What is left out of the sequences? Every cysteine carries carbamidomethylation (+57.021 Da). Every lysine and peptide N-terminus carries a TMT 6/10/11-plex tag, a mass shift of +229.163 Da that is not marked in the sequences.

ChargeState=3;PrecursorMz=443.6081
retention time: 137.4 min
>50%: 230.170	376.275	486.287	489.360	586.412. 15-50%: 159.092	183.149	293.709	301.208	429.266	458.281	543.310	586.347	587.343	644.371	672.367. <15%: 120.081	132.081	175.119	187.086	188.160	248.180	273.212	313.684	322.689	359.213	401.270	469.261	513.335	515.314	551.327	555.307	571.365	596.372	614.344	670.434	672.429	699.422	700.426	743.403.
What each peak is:
mz,ion
376.28,y1
489.36,y2
586.41,y3
293.71,y3(2+)
301.21,b1
429.27,b2
486.29,b3
672.37,b4
743.40,b5
469.26,b3-NH3
273.21,a1
401.27,a2
644.37,a4
159.09,immonium W
230.17,tag ion
Assignment: AQGWAPLK
Assignment confidence: 99%
Also possible: none found
Modified residues: only the fixed ones | Elemental formula: C57[13C]8H103N13[15N]2O14 | Monoisotopic mass: 1327.8018 Da | Matched intensity: 72% | Cleavages seen: 7 of 7 | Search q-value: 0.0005 | From protein: Copine-1 (CPNE1, Q99829) | Location: 515-522 | Protein's organism: Homo sapiens | Neutral mass: 1327.802 Da | Order not fixed by the main ion series: none

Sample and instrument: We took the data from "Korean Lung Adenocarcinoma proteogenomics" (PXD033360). The biological material was derived from Homo sapiens. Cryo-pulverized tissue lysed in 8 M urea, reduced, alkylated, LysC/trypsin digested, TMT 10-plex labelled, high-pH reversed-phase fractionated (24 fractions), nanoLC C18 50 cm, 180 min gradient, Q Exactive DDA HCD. Protein cleavage by trypsin. The fragmentation method was HCD, and the measurements were made on Q Exactive.